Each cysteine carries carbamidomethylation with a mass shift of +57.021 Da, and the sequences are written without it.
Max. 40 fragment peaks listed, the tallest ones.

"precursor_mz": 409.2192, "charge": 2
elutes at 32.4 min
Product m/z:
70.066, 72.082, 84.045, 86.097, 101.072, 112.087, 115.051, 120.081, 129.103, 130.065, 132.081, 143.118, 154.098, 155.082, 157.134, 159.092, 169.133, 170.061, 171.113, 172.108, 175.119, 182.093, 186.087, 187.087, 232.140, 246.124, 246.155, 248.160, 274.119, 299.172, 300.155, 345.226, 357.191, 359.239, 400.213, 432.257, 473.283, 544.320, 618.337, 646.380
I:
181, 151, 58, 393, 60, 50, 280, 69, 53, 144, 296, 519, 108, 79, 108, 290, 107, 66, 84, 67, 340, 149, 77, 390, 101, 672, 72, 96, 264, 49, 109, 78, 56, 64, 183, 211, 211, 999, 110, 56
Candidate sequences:
- SWANLAR 99%
Modifications: none
Molecular formula: C36H56N12O10
Mass error: -0.5 ppm
Explained intensity: 50%
Bonds covered: 5 of 6
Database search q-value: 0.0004
Protein's organism: Frankia alni
Neutral mass: 816.424 Da
Order not fixed by the main ion series: S1-W2
Labelled peaks: y1 175.119, y2 246.155, y3 359.239, y4 473.283, y5 544.320, b2 274.119, y6-17(2+) 357.191, a2 246.124, precursor-18(2+) 400.213, internal AN 186.087, internal ANL 299.172, imm L/I 86.097, imm R-17 112.087, imm W 159.092

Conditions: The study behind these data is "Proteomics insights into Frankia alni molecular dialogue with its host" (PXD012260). Taxon: Frankia alni ACN14a. Sample details: strain: ACN14a. Proteins were cut into peptides with trypsin. MS/MS acquired on Q Exactive.